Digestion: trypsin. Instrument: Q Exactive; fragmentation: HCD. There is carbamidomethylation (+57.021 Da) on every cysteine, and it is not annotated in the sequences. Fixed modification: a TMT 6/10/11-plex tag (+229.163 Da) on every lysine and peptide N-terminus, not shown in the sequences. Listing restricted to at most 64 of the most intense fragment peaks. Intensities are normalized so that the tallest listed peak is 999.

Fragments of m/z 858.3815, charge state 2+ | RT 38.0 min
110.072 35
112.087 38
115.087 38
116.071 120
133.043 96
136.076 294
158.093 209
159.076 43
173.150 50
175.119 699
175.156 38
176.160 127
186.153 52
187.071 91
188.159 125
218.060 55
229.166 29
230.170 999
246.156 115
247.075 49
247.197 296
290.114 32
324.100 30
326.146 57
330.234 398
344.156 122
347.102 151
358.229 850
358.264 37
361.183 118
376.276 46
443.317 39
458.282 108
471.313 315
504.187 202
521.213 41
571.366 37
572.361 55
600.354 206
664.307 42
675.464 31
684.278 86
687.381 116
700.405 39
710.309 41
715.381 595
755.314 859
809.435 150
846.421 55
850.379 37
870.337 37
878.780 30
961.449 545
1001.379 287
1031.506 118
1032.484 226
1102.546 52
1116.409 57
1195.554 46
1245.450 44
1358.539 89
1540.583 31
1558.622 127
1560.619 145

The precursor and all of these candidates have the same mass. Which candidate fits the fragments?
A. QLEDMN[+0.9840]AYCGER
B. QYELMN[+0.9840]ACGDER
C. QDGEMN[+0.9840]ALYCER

It is A, QLEDMN[+0.9840]AYCGER. Matching the b and y ions to the spectrum gives 18 for A, 3 for B and 3 for C.

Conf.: high, 99%
Explained peaks: {"imm. R-NH3": 112.087, "imm. C(cam)": 133.043, "imm. Y": 136.076, "y1-NH3": 158.093, "internal-N[+0.9840]A-CO": 159.076, "y1": 175.119, "internal-N[+0.9840]A": 187.071, "internal-CG": 218.060, "intact tag": 230.170, "internal-DM": 247.075, "internal-YC": 324.100, "a1": 330.234, "y3-NH3": 344.156, "internal-CGE": 347.102, "b1": 358.229, "y3": 361.183, "a2": 443.317, "b2": 471.313, "y4-NH3": 504.187, "y4": 521.213, "a3": 572.361, "b3": 600.354, "y5": 684.278, "b4": 715.381, "y6": 755.314, "b5": 846.421, "y7": 870.337, "b6": 961.449, "y8": 1001.379, "b7": 1032.484, "y9": 1116.409, "b8": 1195.554, "y10": 1245.450, "y11": 1358.539}